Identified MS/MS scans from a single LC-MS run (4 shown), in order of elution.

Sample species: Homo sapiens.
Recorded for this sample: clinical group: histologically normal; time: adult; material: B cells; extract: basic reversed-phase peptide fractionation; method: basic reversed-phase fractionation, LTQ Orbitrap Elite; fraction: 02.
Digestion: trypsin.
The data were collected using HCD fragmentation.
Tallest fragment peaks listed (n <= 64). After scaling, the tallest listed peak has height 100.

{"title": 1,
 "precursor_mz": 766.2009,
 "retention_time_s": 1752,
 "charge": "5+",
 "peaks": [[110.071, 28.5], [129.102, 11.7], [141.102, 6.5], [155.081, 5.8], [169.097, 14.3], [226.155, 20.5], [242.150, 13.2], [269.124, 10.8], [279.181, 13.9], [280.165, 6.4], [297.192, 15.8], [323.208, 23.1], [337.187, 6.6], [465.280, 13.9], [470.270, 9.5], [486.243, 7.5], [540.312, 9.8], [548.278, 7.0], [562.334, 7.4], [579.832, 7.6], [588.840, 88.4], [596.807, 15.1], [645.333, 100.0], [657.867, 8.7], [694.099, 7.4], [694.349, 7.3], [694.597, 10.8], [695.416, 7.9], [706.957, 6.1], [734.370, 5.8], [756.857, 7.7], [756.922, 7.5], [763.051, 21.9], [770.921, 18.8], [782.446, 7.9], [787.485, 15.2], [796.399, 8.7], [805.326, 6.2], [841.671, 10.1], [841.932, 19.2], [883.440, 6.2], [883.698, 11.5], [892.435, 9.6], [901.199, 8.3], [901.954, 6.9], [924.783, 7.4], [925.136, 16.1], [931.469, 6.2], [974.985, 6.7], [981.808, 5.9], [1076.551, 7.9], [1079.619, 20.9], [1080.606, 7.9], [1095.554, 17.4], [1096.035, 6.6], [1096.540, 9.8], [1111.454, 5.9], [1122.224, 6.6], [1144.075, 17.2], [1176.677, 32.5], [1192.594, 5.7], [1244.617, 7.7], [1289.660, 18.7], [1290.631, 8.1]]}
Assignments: y4 = 470.270; y6 = 695.416; y7 = 782.446; y10 = 1079.619; y10^2 = 540.312; y11 = 1176.677; y11^2 = 588.840; y22^2 = 1095.554; y23^2 = 1144.075; y23^3 = 763.051; y26^2 = 1289.660; y27^3 = 892.435; y28^3 = 924.783; y30^3 = 981.808; y36^5 = 706.957; b2 = 226.155; b3 = 297.192; b5 = 465.280; b6 = 562.334; b8 = 787.485; b16^2 = 770.921; y11-H2O^2 = 579.832; b3-H2O = 279.181; b3-NH3 = 280.165; PA-CO internal = 141.102; PG internal = 155.081; PA internal = 169.097; PGN internal = 269.124; PPK internal = 323.208; PAPA internal = 337.187; PPPGH internal = 486.243; imm H = 110.071
Matches: {"KPAPAPPKPGNPPPGHPGGQSSSGTSQHPPSLSPKPPTR": "good"}
Error: +0.5 ppm

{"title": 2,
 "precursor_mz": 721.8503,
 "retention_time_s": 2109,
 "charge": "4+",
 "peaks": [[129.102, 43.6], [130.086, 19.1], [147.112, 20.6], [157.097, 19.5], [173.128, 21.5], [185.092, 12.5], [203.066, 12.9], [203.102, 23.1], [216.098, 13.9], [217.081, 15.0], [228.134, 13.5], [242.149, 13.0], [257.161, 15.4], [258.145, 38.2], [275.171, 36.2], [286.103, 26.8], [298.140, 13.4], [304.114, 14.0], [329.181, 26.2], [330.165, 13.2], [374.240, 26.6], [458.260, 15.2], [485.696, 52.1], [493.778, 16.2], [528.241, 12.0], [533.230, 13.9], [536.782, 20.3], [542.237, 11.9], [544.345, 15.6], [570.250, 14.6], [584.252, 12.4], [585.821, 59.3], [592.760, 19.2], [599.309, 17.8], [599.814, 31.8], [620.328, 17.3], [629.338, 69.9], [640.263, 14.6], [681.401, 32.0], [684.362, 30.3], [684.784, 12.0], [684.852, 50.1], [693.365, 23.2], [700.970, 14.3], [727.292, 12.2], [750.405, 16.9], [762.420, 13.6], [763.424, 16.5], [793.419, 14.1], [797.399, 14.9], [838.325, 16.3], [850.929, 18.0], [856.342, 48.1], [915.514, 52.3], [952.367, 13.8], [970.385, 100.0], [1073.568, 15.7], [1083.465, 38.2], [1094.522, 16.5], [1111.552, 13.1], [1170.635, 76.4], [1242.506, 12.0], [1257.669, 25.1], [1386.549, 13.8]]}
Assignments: y1 = 147.112; y2 = 275.171; y3 = 374.240; y5 = 544.345; y6 = 681.401; y8 = 915.514; y8^2 = 458.260; y9^2 = 493.778; y11 = 1170.635; y11^2 = 585.821; y12 = 1257.669; y12^2 = 629.338; y13^2 = 693.365; y15^2 = 793.419; y16^2 = 850.929; b2 = 203.102; b6 = 640.263; b7 = 727.292; b8 = 856.342; b9 = 970.385; b9^2 = 485.696; b10 = 1083.465; b10^2 = 542.237; b11^2 = 592.760; y1-H2O = 129.102; y1-NH3 = 130.086; y2-H2O = 257.161; y2-NH3 = 258.145; y12-H2O^2 = 620.328; y13-H2O^2 = 684.362; y13-NH3^2 = 684.852; b2-H2O = 185.092; b8-H2O = 838.325; b9-H2O = 952.367; b10-H2O^2 = 533.230; b11-NH3^2 = 584.252; b13-H2O^2 = 684.784; DS internal = 203.066; QS internal = 216.098; SE internal = 217.081; NL internal = 228.134; LQ internal = 242.149; TDS-H2O internal = 286.103; TDS internal = 304.114; NLT internal = 329.181; LTD internal = 330.165
Matches: {"TTANHDSENLTDSLQSPSAPHHAVVQK": "firm"}
Error: -0.9 ppm

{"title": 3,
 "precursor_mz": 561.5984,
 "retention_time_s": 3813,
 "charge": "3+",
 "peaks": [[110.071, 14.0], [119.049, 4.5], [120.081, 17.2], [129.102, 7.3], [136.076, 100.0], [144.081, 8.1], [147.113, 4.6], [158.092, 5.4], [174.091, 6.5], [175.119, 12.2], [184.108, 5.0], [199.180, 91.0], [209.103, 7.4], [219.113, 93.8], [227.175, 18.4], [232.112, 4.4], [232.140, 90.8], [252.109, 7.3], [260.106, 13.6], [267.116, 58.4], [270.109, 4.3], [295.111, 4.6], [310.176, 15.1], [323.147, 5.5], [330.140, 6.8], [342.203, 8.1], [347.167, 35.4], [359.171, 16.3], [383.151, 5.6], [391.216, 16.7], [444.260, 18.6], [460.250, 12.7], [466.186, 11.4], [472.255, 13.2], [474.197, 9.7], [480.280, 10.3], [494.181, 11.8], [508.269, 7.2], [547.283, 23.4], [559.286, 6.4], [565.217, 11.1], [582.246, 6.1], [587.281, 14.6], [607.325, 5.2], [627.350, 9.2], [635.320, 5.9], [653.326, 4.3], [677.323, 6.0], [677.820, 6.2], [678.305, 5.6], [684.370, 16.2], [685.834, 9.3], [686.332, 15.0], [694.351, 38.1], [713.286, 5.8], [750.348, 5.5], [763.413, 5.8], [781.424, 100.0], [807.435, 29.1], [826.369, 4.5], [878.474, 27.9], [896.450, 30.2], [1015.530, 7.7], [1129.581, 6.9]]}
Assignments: y1 = 175.119; y2 = 232.140; y3 = 347.167; y4 = 460.250; y5 = 547.283; y6 = 694.351; y7 = 807.435; y8 = 878.474; y9 = 1015.530; y9^2 = 508.269; y10 = 1129.581; b2 = 295.111; y1-NH3 = 158.092; y3-NH3 = 330.140; y6-NH3 = 677.323; y12-H2O^2 = 685.834; y12-NH3^2 = 686.332; a2 = 267.116; HA internal = 209.103; MQ-CO internal = 232.112; NH internal = 252.109; MQ internal = 260.106; NHA internal = 323.147; MNH internal = 383.151; imm H = 110.071; imm F = 120.081; imm Y = 136.076
Matches: {"YMQMNHALFSLN(deam)GR": "firm"}
Error: +1.7 ppm

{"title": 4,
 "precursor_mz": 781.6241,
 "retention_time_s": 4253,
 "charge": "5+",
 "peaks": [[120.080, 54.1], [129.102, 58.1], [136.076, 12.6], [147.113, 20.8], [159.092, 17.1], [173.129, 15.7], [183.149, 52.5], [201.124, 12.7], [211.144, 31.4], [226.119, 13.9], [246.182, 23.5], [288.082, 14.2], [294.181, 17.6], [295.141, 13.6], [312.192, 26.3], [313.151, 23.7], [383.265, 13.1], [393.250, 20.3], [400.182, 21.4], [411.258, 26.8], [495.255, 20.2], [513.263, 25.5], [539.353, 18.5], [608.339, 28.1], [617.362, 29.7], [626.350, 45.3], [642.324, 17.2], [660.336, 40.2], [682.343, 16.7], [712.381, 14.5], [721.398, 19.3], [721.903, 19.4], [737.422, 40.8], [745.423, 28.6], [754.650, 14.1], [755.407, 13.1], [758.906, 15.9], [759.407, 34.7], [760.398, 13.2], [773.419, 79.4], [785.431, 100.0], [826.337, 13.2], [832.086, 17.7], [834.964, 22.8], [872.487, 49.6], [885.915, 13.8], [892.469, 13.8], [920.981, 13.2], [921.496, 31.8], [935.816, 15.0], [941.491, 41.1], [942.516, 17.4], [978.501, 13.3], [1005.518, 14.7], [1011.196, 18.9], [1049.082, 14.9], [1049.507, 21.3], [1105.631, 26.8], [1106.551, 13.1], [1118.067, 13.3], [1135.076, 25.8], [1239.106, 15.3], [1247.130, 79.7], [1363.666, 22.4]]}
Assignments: y1 = 147.113; y2 = 246.182; y5 = 617.362; y8 = 942.516; y12^2 = 721.398; y14^2 = 785.431; y15^2 = 834.964; y16^2 = 892.469; y17^2 = 920.981; y18^2 = 978.501; y24^2 = 1247.130; y29^3 = 1011.196; b2 = 211.144; b5 = 513.263; b6 = 626.350; b7 = 773.419; b8 = 872.487; b22^2 = 1118.067; y1-H2O = 129.102; y19-NH3^2 = 1005.518; b5-H2O = 495.255; b6-H2O = 608.339; b7-H2O = 755.407; a2 = 183.149; a7 = 745.423; SL-CO internal = 173.129; SL internal = 201.124; PQ internal = 226.119; DGD internal = 288.082; PLT-H2O internal = 294.181; PNT-H2O internal = 295.141; PLT internal = 312.192; PNT internal = 313.151; PNTS internal = 400.182; VPLT internal = 411.258; PLTVK internal = 539.353; PNTSLF internal = 660.336; imm F = 120.080; y12^2+i = 721.903
Matches: {"IPNTSLFVPLTVKPQGPSADGDVGAELTRPLDKNEVK via the M+1 peak": "good"}